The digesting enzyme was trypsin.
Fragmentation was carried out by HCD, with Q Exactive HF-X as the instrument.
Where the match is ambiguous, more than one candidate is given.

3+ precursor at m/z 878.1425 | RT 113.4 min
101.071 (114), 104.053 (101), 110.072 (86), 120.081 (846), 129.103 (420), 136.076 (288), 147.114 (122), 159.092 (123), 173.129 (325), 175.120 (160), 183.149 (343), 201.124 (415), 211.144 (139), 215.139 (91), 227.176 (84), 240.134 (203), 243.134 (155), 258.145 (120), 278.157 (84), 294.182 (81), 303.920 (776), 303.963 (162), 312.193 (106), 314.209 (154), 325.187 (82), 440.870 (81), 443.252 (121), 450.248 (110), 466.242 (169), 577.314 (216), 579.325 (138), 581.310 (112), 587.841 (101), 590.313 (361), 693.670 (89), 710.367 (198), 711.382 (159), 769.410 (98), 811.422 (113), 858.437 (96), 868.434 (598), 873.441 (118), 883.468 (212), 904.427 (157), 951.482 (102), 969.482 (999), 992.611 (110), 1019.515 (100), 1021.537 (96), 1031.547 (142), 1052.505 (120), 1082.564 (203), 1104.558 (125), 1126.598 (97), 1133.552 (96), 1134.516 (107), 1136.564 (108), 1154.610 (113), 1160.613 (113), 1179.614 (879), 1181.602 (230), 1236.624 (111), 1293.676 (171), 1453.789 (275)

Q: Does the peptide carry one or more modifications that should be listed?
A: No, nothing to report.

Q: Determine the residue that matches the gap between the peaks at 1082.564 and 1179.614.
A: The distance between the peaks is 97.050, which fits the residue mass of proline (P), 97.053.

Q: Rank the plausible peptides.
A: SLIEKPPILGGSFNPITGTMLSGFR
Assignment confidence: high, 99%

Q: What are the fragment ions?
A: y1 +R = 175.120; y4 +SGF = 466.242; y5 +L = 579.325; y6 +M = 710.367; y7 +T = 811.422; y8 +G = 868.434; y9 +T = 969.482; y10 +I = 1082.564; y11 +P = 1179.614; y11²⁺ = 590.313; y12 +N = 1293.676; y20²⁺ = 1031.547; b2 +SL = 201.124; b3 +I = 314.209; b4 +E = 443.252; b14 = 1453.789; y9-H2O = 951.482; y11-H2O²⁺ = 581.310; b12-H2O²⁺ = 587.841; a2 = 173.129; internal PI-CO = 183.149; internal PI = 211.144; internal IT = 215.139; internal LI = 227.176; internal EK-H2O = 240.134; internal IE = 243.134; internal EK = 258.145; internal PIT-H2O = 294.182; internal PIT = 312.193; internal NPI = 325.187; immonium M = 104.053; immonium F = 120.081

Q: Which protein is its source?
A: Mediator of RNA polymerase II transcription subunit 19 (Med19, Q8C1S0), residues 129 to 153.

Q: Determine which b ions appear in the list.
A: b2, b3, b4 and b14.

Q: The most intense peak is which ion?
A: The signal at m/z 969.482 corresponds to y9, namely the last 9 residues (TGTMLSGFR), charge 1+.